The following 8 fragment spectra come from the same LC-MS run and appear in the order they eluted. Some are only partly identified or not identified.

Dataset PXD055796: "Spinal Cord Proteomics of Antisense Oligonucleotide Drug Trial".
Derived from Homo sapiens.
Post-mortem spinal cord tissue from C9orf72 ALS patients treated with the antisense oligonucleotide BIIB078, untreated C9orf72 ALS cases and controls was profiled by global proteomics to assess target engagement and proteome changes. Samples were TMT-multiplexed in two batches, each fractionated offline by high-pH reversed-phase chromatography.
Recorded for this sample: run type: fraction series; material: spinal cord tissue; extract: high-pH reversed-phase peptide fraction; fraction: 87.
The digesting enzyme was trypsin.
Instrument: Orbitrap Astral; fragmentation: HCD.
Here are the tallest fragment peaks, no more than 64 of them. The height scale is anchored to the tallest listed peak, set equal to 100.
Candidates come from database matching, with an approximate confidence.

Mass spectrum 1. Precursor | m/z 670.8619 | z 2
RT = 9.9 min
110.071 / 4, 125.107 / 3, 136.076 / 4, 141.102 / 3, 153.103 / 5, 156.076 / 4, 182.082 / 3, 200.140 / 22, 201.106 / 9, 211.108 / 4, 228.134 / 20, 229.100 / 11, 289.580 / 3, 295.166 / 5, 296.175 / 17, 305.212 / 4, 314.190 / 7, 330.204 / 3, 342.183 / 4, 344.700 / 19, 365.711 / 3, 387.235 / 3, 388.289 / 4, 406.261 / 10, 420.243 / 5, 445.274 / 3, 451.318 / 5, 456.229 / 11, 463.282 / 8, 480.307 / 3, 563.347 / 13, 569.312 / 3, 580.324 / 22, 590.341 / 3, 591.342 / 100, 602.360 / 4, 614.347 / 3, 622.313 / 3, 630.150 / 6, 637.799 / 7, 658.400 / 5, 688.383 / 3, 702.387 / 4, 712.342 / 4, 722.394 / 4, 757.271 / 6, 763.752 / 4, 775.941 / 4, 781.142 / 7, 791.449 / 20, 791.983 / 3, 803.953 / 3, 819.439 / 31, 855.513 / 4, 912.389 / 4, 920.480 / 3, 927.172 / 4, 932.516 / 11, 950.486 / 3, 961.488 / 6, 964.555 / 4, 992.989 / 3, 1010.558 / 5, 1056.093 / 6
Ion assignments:
- 182.082: y1
- 295.166: y2
- 406.261: b1
- 463.282: b2
- 591.342: b3
- 688.383: b4
- 819.439: b5
- 932.516: b6
- 445.274: b2-H2O
- 563.347: a3
- 342.183: PMI internal
- 456.229: PMIN internal
- 569.312: PMINL internal
- 136.076: immonium Y
- 305.212: tag ion
Putative peptide: [TMTpro]-TGQPMINLY (confidence 0.99)
Modified residues: a TMTpro tag on the N-terminus
Protein match: RNA-binding protein FUS (FUS, P35637)

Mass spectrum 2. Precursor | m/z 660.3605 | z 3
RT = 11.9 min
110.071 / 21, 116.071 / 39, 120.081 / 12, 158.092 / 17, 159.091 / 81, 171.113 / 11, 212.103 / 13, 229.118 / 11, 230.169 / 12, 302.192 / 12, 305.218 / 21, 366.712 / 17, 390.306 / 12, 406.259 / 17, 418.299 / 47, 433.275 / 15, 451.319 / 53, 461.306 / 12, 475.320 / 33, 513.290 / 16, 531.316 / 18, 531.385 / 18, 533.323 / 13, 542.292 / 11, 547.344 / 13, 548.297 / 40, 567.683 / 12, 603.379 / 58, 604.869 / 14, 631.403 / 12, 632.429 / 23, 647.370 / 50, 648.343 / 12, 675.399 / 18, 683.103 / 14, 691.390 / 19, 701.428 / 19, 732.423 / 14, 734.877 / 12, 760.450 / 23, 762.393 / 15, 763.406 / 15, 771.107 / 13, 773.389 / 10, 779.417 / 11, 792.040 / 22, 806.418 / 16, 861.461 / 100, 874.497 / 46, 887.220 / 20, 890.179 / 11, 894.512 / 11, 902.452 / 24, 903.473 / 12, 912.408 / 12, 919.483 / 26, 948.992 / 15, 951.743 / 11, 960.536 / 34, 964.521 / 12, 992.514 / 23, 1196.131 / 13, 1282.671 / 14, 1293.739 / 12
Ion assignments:
- 531.316: y5
- 701.428: y7
- 861.461: y8
- 960.536: y9
- 418.299: b1
- 533.323: b2
- 648.343: b3
- 919.483: b5
- 158.092: y1-NH3
- 902.452: b5-NH3
- 390.306: a1
Putative peptide: [TMTpro]-IDN[Deamidated]DRVVC[Carbamidomethyl]AVATALR via the M+1 peak (confidence 0.85)
Modified residues: a TMTpro tag on the N-terminus, deamidation on N3 and carbamidomethylation on C8
Protein match: Catenin delta-2 (CTNND2, Q9UQB3)

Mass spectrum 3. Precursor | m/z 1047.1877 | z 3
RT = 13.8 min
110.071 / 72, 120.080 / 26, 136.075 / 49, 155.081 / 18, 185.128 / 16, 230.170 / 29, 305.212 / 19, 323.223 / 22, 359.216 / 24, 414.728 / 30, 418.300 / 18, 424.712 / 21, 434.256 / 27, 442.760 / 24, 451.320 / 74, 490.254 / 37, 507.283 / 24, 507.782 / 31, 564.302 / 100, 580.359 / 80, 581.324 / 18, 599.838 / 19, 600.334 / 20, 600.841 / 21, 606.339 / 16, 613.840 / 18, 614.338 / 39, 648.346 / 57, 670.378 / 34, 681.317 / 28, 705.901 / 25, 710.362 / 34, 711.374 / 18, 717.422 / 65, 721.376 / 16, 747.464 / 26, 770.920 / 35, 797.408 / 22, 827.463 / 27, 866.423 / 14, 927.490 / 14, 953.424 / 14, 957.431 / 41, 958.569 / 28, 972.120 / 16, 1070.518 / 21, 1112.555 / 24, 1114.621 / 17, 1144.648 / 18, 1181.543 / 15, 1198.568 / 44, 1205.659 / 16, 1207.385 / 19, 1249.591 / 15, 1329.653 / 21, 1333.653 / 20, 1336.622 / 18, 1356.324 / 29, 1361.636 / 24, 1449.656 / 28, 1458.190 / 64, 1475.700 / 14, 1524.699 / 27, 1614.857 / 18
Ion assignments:
- 451.320: y1
- 580.359: y2
- 717.422: y3
- 359.216: y3(2+)
- 958.569: y5
- 1144.648: y6
- 1614.857: y10
- 434.256: b1
- 581.324: b2
- 710.362: b3
- 797.408: b4
- 957.431: b5
- 1070.518: b6
- 1198.568: b7
- 1361.636: b8
- 1524.699: b9
- 827.463: y4-H2O
- 414.728: y4-NH3(2+)
- 564.302: y6-NH3(2+)
- 1181.543: b7-NH3
- 110.071: immonium H
- 120.080: immonium F
- 136.075: immonium Y
- 305.212: tag ion
Putative peptide: [TMTpro]-EFESC[Carbamidomethyl]IQYYLENNWLQHEK[TMTpro] via the M+1 peak (confidence 0.99)
Modified residues: a TMTpro tag on the N-terminus, carbamidomethylation on C5 and a TMTpro tag on K19
Protein match: Small ribosomal subunit protein mS29 (DAP3, P51398)

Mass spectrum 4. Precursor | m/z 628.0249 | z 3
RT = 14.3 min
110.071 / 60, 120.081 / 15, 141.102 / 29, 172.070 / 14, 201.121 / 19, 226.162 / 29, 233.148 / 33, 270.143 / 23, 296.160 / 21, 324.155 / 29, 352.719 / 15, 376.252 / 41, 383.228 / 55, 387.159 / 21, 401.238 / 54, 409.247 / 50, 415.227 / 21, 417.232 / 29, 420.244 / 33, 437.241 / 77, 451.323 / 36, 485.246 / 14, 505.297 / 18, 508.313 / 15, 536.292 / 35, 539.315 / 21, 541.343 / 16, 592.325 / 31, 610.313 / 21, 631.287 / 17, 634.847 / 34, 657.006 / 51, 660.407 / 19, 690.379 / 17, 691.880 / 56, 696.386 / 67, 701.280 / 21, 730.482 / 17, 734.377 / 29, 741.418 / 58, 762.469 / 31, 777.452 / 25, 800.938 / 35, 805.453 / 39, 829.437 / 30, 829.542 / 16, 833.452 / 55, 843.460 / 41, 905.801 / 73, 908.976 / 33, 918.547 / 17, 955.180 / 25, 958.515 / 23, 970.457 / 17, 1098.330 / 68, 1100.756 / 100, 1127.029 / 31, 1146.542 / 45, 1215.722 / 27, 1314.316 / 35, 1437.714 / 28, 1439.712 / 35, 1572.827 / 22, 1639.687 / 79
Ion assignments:
- 233.148: y2
- 401.238: y4
- 420.244: b1
- 696.386: b3
- 833.452: b4
- 417.232: b4(2+)
- 691.880: b9(2+)
- 741.418: b10(2+)
- 383.228: y4-H2O
- 918.547: y9-H2O
- 805.453: a4
- 270.143: PAT internal
- 324.155: PPE internal
- 437.241: LPPE internal
- 110.071: immonium H
Putative peptide: [TMTpro]-DYLHLPPEIVPATL (confidence 0.70)

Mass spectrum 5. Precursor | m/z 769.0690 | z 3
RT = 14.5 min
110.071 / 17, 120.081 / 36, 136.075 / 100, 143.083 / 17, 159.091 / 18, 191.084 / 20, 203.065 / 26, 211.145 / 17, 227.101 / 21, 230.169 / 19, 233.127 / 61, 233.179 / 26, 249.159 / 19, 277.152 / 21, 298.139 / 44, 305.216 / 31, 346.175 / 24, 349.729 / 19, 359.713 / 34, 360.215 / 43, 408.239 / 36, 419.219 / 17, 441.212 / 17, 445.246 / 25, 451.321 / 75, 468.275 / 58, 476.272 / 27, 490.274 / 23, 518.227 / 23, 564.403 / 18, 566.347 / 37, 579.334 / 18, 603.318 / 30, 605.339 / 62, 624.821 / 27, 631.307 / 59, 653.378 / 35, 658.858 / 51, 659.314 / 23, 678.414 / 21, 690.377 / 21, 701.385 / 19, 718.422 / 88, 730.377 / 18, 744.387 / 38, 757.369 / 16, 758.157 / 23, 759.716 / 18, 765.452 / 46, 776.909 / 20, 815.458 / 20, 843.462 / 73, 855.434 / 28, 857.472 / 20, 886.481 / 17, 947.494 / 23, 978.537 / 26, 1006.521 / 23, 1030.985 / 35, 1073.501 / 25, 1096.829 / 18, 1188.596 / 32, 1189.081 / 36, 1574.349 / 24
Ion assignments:
- 451.321: y1
- 566.347: y2
- 653.378: y3
- 855.434: y5
- 1073.501: y7
- 211.145: b2
- 631.307: b6
- 744.387: b7
- 843.462: b8
- 419.219: y5-H2O(2+)
- 518.227: PAGYE internal
- 136.075: immonium Y
- 305.216: tag ion
Putative peptide: LPAGYEIVLYISMSDSDK[TMTpro] (confidence 0.99)
Modified residues: a TMTpro tag on K18
Protein match: Protein-arginine deiminase type-2 (PADI2, Q9Y2J8)

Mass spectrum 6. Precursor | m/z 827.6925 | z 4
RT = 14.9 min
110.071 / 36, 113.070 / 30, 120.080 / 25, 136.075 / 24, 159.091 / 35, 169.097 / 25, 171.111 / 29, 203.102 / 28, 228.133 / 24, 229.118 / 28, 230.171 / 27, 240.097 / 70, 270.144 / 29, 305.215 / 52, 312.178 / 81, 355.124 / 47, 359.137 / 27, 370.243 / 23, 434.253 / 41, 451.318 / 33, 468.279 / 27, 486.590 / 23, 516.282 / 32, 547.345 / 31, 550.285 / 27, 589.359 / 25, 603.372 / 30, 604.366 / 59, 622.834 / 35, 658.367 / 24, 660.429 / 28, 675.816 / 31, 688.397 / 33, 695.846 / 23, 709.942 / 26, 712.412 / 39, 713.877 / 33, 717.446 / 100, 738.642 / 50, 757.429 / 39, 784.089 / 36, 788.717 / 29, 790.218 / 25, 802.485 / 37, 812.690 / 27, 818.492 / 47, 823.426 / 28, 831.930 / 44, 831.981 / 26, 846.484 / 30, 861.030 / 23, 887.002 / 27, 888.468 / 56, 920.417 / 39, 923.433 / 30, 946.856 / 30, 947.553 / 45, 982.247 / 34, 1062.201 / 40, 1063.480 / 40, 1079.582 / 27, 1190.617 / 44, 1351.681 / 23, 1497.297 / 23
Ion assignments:
- 312.178: y2
- 831.930: y11(2+)
- 888.468: y12(2+)
- 434.253: b1
- 547.345: b2
- 604.366: b3
- 717.446: b4
- 818.492: b5
- 947.553: b6
- 1190.617: b8
- 823.426: y11-NH3(2+)
- 110.071: immonium H
- 120.080: immonium F
- 305.215: tag ion
Putative peptide: [TMTpro]-ELGLTEQDIIDLPALFK[TMTpro]MDEDHR via the M+1 peak (confidence 0.90)
Modified residues: a TMTpro tag on the N-terminus and a TMTpro tag on K17
Protein match: Protein-arginine deiminase type-2 (PADI2, Q9Y2J8)

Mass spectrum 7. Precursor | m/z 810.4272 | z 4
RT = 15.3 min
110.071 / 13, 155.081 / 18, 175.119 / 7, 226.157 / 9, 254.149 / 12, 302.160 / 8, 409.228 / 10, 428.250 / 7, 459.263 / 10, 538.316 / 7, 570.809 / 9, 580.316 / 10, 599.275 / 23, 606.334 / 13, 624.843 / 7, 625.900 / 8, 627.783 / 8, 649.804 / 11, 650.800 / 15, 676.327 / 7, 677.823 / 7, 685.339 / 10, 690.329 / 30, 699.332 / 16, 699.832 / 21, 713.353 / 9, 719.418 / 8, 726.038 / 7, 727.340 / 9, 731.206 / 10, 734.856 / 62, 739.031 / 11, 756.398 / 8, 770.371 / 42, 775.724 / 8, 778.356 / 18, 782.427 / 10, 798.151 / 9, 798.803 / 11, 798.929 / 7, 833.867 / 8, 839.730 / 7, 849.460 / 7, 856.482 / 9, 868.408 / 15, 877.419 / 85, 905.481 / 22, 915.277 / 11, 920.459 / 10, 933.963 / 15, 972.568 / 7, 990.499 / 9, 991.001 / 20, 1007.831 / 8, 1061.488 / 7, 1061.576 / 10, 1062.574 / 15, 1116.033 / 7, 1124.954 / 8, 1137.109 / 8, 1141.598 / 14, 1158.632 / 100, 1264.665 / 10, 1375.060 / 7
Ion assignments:
- 175.119: y1
- 459.263: y5
- 606.334: y6
- 719.418: y7
- 905.481: y9
- 1061.576: y11
- 1158.632: y12
- 778.356: b4
- 599.275: b8(2+)
- 649.804: b9(2+)
- 699.332: b10(2+)
- 734.856: b11(2+)
- 770.371: b12(2+)
- 877.419: b14(2+)
- 933.963: b15(2+)
- 990.499: b16(2+)
- 1141.598: y12-NH3
- 570.809: y12-H2O(2+)
- 690.329: b10-H2O(2+)
- 868.408: b14-H2O(2+)
- 155.081: GP internal
- 254.149: VPG internal
- 110.071: immonium H
- 699.832: b10(2+) isotope
- 991.001: b16(2+) isotope
- 1062.574: y11 isotope
Putative peptide: [TMTpro]-DNEDGPQHTVAAVDLLVPGVGELFGGGLR via the M+2 peak (confidence 0.99)
Modified residues: a TMTpro tag on the N-terminus
Protein match: Asparaginyl-tRNA synthetase (NARS2, Q96I59)

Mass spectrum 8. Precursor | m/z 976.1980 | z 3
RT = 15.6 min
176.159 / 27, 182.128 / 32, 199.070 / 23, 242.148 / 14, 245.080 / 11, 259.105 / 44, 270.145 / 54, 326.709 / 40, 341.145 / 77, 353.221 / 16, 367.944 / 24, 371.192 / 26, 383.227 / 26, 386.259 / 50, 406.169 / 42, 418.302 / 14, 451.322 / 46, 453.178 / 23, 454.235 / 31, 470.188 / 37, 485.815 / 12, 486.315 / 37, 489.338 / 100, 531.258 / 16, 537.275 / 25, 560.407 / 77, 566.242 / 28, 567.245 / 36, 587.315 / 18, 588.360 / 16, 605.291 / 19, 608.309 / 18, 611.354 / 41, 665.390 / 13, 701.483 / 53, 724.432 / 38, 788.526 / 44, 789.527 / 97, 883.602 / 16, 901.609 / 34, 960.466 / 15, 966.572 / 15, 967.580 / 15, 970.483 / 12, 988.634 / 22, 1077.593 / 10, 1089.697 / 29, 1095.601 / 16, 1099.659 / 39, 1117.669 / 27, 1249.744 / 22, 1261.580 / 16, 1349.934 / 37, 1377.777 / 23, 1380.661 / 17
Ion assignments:
- 451.322: y1
- 611.354: y2
- 724.432: y3
- 966.572: y5
- 1095.601: y6
- 418.302: b1
- 489.338: b2
- 701.483: b4
- 788.526: b5
- 901.609: b6
- 988.634: b7
- 1117.669: b8
- 1377.777: b10
- 1077.593: y6-H2O
- 960.466: y13-H2O(2+)
- 883.602: b6-H2O
- 1099.659: b8-H2O
- 560.407: a3
- 341.145: PQD internal
- 454.235: PQDL internal
- 470.188: EPQD internal
- 789.527: b5 isotope
- 967.580: y5 isotope
Putative peptide: [TMTpro]-IAVLSLSEMEPQDLELELC[Carbamidomethyl]K[TMTpro] via the M+1 peak (confidence 0.99)
Modified residues: a TMTpro tag on the N-terminus, carbamidomethylation on C19 and a TMTpro tag on K20
Protein match: Phosphatidylinositide phosphatase SAC2 (INPP5F, Q9Y2H2)